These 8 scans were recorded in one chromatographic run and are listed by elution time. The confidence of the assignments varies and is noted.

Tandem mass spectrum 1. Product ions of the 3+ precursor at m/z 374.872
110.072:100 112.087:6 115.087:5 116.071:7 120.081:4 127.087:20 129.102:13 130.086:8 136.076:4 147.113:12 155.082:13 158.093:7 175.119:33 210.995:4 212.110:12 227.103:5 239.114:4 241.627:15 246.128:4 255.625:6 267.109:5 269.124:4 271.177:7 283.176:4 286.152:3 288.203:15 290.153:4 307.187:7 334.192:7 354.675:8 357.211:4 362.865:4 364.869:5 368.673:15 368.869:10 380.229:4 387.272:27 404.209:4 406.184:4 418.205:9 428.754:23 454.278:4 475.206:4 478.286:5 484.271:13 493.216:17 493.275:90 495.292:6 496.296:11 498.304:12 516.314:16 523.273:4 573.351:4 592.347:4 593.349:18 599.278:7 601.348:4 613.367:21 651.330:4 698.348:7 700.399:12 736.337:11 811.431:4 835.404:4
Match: HERSPEVLR (prob. 99%)
Bonds covered: 8 of 8
Precursor neutral mass: 1121.594 Da
Peak identities: 175.119 is y1; 288.203 is y2; 387.272 is y3; 516.314 is y4; 613.367 is y5; 307.187 is y5++; 700.399 is y6; 428.754 is y7++; 493.275 is y8++; 267.109 is b2; 212.110 is b3++; 255.625 is b4++; 736.337 is b6; 368.673 is b6++; 835.404 is b7; 418.205 is b7++; 158.093 is y1-NH3; 271.177 is y2-NH3; 498.304 is y4-H2O; 484.271 is y8-H2O++; 406.184 is b3-NH3; 493.216 is b4-NH3; 239.114 is a2; 368.869 is precursor-H2O+++; 227.103 is int PE; 286.152 is int ER; 110.072 is imm H; 112.087 is imm R-NH3

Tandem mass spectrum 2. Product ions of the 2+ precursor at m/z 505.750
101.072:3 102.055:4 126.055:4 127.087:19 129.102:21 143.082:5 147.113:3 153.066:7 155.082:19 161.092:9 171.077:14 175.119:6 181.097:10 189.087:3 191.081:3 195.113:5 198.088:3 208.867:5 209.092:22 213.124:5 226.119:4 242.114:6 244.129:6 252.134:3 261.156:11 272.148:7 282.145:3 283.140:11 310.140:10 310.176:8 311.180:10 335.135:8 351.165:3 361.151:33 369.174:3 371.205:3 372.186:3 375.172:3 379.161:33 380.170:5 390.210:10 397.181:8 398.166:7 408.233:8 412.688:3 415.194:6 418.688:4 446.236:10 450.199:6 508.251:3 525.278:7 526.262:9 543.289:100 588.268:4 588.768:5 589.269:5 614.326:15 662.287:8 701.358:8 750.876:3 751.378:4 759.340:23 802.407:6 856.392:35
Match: (pyro)-QPTSAPGQNK (prob. 99%)
Bonds covered: 7 of 9
Precursor neutral mass: 1009.485 Da
Peak identities: 147.113 is y1; 261.156 is y2; 446.236 is y4; 543.289 is y5; 272.148 is y5++; 614.326 is y6; 701.358 is y7; 802.407 is y8; 209.092 is b2; 310.140 is b3; 129.102 is y1-H2O; 244.129 is y2-NH3; 371.205 is y3-H2O; 372.186 is y3-NH3; 526.262 is y5-NH3; 191.081 is b2-H2O; 379.161 is b4-H2O; 450.199 is b5-H2O; 181.097 is a2; 282.145 is a3; 127.087 is int PG-CO; 155.082 is int PG; 161.092 is int TS-CO; 171.077 is int TS-H2O; 189.087 is int TS; 226.119 is int APG; 283.140 is int PGQ; 397.181 is int PGQN; 101.072 is imm Q

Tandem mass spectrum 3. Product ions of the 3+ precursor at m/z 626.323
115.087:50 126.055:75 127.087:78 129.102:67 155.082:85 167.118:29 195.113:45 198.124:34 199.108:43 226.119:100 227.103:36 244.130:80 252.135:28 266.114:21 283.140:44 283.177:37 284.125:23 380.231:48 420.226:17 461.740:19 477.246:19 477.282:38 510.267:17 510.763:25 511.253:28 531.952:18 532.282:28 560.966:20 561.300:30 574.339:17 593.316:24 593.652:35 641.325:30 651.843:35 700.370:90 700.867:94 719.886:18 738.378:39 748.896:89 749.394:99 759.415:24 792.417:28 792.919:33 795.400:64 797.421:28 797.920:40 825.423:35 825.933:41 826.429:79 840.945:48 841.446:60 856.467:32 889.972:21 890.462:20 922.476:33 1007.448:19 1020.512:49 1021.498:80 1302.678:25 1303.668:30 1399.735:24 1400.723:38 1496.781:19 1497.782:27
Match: PQGPPPPGKPQGPPPQGDK with an M+1 precursor (prob. 80%); PQ(deam)GPPPPGKPQGPPPQGDK (prob. 10%)
Either deamidation, or the instrument picked a heavier isotope.
Precursor neutral mass: 1875.947 Da (M+1 peak)
Peak identities (top candidate): 641.325 is y6; 738.378 is y7; 795.400 is y8; 1020.512 is y10; 510.763 is y10++; 1302.678 is y13; 651.843 is y13++; 1399.735 is y14; 700.370 is y14++; 1496.781 is y15; 748.896 is y15++; 797.421 is y16++; 531.952 is y16+++; 825.933 is y17++; 226.119 is b2; 283.140 is b3; 477.246 is b5; 856.467 is b9; 129.102 is y1-H2O; 244.130 is y2-H2O; 266.114 is b3-NH3; 420.226 is b9-NH3++; 532.282 is b11-H2O++; 198.124 is a2; 252.135 is int GPP; 283.177 is int PGK; 380.231 is int PPGK; 477.282 is int PPPGK; 574.339 is int PPPPGK; 700.867 is y14++ isotope; 749.394 is y15++ isotope; 797.920 is y16++ isotope; 826.429 is y17++ isotope; 1497.782 is y15 isotope

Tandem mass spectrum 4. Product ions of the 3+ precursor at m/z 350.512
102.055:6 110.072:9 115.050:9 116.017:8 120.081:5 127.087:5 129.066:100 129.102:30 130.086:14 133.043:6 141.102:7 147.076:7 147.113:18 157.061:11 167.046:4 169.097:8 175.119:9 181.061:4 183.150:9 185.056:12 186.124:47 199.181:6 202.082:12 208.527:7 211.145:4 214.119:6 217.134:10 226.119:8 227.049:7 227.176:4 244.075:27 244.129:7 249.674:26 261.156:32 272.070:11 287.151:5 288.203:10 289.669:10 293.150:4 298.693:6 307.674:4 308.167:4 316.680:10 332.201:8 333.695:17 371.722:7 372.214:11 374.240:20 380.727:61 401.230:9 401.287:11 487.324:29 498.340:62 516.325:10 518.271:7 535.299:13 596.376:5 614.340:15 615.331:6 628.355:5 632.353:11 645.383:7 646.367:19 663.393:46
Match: EC(cam)PFRVNK (prob. 99%)
Bonds covered: 5 of 7
Precursor neutral mass: 1048.514 Da
Peak identities: 147.113 is y1; 261.156 is y2; 516.325 is y4; 663.393 is y5; 332.201 is y5++; 380.727 is y6++; 129.102 is y1-H2O; 130.086 is y1-NH3; 244.129 is y2-NH3; 646.367 is y5-NH3; 372.214 is y6-NH3++; 272.070 is b2-H2O; 102.055 is a1; 401.230 is int PFR; 614.340 is int PFRVN; 120.081 is imm F; 133.043 is imm C(cam)

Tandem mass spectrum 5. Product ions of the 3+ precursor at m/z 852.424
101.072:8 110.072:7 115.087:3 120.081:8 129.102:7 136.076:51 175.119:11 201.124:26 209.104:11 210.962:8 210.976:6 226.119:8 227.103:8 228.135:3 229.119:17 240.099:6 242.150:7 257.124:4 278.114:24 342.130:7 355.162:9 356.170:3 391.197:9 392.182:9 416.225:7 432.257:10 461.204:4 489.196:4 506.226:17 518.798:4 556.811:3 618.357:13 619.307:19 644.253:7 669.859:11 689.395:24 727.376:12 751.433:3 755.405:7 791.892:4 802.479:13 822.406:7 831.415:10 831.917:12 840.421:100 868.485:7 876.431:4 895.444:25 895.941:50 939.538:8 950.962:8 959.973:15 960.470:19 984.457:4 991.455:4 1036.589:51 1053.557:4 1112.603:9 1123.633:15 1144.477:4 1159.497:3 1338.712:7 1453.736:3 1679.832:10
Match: DIYNLQQPEDSQSPHLASVGSLR with an M+1 precursor (prob. 90%)
Bonds covered: 15 of 22
Precursor neutral mass: 2554.250 Da (M+1 peak)
Peak identities: 175.119 is y1; 432.257 is y4; 618.357 is y6; 689.395 is y7; 802.479 is y8; 939.538 is y9; 1036.589 is y10; 518.798 is y10++; 1338.712 is y13; 669.859 is y13++; 1453.736 is y14; 727.376 is y14++; 791.892 is y15++; 1679.832 is y16; 840.421 is y16++; 229.119 is b2; 392.182 is b3; 506.226 is b4; 619.307 is b5; 831.415 is y16-H2O++; 895.444 is y17-H2O++; 895.941 is y17-NH3++; 959.973 is y18-NH3++; 489.196 is b4-NH3; 201.124 is a2; 226.119 is int QP; 227.103 is int PE; 228.135 is int NL; 242.150 is int LQ; 257.124 is int QQ; 278.114 is int YN; 342.130 is int PED; 355.162 is int QPE; 391.197 is int IYN; 644.253 is int PEDSQS; 101.072 is imm Q; 110.072 is imm H; 136.076 is imm Y; 831.917 is y16-H2O++ isotope; 960.470 is y18-NH3++ isotope

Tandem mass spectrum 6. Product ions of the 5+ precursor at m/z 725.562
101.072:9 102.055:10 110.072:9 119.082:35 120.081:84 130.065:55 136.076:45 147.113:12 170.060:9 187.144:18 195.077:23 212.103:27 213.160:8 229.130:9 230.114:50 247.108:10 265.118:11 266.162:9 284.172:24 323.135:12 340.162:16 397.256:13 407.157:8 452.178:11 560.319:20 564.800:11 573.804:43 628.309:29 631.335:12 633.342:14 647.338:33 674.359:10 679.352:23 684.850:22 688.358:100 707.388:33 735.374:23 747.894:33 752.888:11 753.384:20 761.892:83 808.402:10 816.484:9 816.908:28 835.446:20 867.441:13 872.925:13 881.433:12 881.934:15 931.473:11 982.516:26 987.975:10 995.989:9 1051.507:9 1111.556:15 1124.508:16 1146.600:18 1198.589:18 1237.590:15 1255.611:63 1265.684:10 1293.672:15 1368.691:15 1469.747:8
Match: TQPLNHRVVESNFPNQEYTLGSEFQFYLHK with an M+1 precursor (prob. 90%)
Bonds covered: 19 of 29
Precursor neutral mass: 3622.774 Da (M+1 peak)
Peak identities: 147.113 is y1; 284.172 is y2; 397.256 is y3; 560.319 is y4; 707.388 is y5; 835.446 is y6; 982.516 is y7; 1111.556 is y8; 1198.589 is y9; 1255.611 is y10; 628.309 is y10++; 1368.691 is y11; 684.850 is y11++; 1469.747 is y12; 735.374 is y12++; 816.908 is y13++; 881.433 is y14++; 230.114 is b2; 631.335 is b11++; 688.358 is b12++; 761.892 is b13++; 867.441 is b15++; 931.473 is b16++; 995.989 is b17++; 266.162 is y2-H2O; 1237.590 is y10-H2O; 212.103 is b2-H2O; 679.352 is b12-H2O++; 752.888 is b13-H2O++; 753.384 is b13-NH3++; 247.108 is int YT-H2O; 265.118 is int YT; 340.162 is int PNQ; 101.072 is imm Q; 102.055 is imm E; 110.072 is imm H; 120.081 is imm F; 136.076 is imm Y; 881.934 is y14++ isotope

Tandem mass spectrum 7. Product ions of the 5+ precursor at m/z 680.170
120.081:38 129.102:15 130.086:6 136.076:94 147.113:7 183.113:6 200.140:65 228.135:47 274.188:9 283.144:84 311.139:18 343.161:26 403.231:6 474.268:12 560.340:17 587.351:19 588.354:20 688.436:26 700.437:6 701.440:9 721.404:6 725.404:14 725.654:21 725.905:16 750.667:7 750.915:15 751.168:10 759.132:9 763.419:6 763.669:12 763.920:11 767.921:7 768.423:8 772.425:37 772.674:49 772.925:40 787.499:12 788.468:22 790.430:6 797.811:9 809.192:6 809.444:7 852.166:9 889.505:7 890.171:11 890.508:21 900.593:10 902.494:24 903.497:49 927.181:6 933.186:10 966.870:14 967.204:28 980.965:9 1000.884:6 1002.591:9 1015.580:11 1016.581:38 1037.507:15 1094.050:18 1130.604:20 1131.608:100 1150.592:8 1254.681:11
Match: YFSTTEDYDHEITGLRVSVGLLLVKSVQVK (prob. 90%)
Bonds covered: 10 of 29
Precursor neutral mass: 3395.814 Da
Peak identities: 147.113 is y1; 560.340 is y5; 688.436 is y6; 787.499 is y7; 900.593 is y8; 759.132 is y21+++; 890.171 is y24+++; 933.186 is y25+++; 966.870 is y26+++; 311.139 is b2; 129.102 is y1-H2O; 130.086 is y1-NH3; 283.144 is a2; 120.081 is imm F; 136.076 is imm Y; 890.508 is y24+++ isotope; 967.204 is y26+++ isotope
Probable second peptide in the scan: NLDLDSIIAEVR [z=2] - 228.135 is b2; 274.188 is y2; 343.161 is b3; 403.231 is y3; 474.268 is y4; 587.351 is y5; 700.437 is y6; 902.494 is y8; 1015.580 is y9; 1130.604 is y10

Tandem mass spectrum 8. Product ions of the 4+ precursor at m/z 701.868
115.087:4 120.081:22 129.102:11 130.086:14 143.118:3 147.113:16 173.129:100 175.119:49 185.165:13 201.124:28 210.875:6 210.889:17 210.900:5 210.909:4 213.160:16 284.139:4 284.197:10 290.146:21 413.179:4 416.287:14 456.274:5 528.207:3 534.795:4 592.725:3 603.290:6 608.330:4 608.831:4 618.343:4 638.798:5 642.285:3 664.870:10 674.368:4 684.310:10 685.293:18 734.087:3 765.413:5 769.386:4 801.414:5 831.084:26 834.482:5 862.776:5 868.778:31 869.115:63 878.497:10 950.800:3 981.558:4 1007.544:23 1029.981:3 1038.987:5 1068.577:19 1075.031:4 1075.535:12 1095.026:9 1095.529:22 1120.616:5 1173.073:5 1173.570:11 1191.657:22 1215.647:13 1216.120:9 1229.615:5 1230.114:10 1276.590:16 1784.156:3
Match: SIIWRPSFSEGTDLFSFFRDVGLK (prob. 90%)
Bonds covered: 11 of 23
Precursor neutral mass: 2803.443 Da
Peak identities: 147.113 is y1; 416.287 is y4; 834.482 is y7; 981.558 is y8; 1068.577 is y9; 534.795 is y9++; 1215.647 is y10; 608.330 is y10++; 664.870 is y11++; 801.414 is y14++; 1075.031 is y19++; 831.084 is y21+++; 868.778 is y22+++; 201.124 is b2; 129.102 is y1-H2O; 130.086 is y1-NH3; 173.129 is a2; 456.274 is int IWR; 120.081 is imm F; 608.831 is y10++ isotope; 869.115 is y22+++ isotope

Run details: This sample is of Homo sapiens origin. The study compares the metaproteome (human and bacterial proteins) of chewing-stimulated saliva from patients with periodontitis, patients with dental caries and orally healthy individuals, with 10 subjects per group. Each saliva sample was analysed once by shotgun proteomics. Sample details: material: stimulated saliva; extract: LysC and trypsin digest; method: nano-LC C18 reversed phase, Q Exactive HF, top12 DDA HCD. Digestion protease: trypsin. The data were collected using HCD fragmentation.